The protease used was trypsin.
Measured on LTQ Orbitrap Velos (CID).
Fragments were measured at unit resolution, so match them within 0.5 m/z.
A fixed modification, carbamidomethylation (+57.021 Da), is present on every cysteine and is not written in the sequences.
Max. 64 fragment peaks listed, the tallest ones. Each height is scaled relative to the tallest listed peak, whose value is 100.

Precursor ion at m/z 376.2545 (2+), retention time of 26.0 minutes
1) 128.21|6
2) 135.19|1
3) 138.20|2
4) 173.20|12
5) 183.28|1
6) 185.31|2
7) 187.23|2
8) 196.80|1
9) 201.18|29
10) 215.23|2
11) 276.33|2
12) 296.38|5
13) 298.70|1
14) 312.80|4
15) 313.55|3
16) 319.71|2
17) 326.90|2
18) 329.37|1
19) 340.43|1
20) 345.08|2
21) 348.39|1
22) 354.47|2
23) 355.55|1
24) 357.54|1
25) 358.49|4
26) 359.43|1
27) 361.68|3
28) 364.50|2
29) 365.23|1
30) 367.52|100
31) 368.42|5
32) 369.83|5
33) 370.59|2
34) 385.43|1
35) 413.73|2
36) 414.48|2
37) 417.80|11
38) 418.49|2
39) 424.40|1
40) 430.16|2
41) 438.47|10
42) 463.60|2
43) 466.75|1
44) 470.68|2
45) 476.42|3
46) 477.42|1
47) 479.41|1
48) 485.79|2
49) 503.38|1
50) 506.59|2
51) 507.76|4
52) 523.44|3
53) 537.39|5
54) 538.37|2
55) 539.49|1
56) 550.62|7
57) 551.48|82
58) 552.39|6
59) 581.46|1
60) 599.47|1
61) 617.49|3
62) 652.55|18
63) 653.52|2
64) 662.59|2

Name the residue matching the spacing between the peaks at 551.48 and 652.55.
Here the gap is 101.07, a match for threonine (T) with its residue mass of 101.05.

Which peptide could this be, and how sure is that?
{"VTLATLK[Label:13C(6)]": "confident"}

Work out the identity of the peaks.
y4: 438.47
y5: 551.48
y5 2+: 276.33
y6: 652.55
y6 2+: 326.90
b2: 201.18
b3-H2O: 296.38
a2: 173.20
precursor-H2O 2+: 367.52
y5 isotope: 552.39
y6 isotope: 653.52